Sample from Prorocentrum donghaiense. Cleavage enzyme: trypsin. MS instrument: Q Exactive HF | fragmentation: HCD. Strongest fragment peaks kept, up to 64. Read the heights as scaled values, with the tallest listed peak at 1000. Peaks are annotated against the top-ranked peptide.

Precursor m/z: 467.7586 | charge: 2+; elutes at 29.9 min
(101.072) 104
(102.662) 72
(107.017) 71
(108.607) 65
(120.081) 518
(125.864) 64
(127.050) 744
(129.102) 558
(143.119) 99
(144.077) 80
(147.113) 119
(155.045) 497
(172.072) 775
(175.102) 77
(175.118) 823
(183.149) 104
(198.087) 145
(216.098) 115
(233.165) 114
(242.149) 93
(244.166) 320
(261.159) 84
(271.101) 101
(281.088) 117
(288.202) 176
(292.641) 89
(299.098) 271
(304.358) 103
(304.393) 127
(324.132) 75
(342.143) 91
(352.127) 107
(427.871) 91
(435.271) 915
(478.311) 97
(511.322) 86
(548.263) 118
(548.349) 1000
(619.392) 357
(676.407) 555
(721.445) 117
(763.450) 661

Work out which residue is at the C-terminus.
Arginine, written R.

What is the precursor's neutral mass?
M = (m/z − 1.00728) × 2 = 933.503 Da.

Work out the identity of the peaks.
175.12 y1 | 288.20 y2 | 435.27 y3 | 548.35 y4 | 619.39 y5 | 676.41 y6 | 763.45 y7 | 172.07 b2 | 155.05 b2-NH3 | 299.10 b4-NH3 | 144.08 a2 | 198.09 int(SGA-H2O) | 216.10 int(SGA) | 233.17 int(IF-CO) | 242.15 int(GAI) | 261.16 int(IF) | 120.08 immonium F

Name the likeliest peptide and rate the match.
GNSGAIFLR
Confidence: very strong

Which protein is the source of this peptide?
EF-hand domain-containing protein (PCOR1329_LOCUS46359, A0ABN9U967, Prorocentrum cordatum), residues 365 to 373.

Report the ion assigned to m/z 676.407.
m/z 676.407 is y6: the last 6 residues (GAIFLR), charge 1+.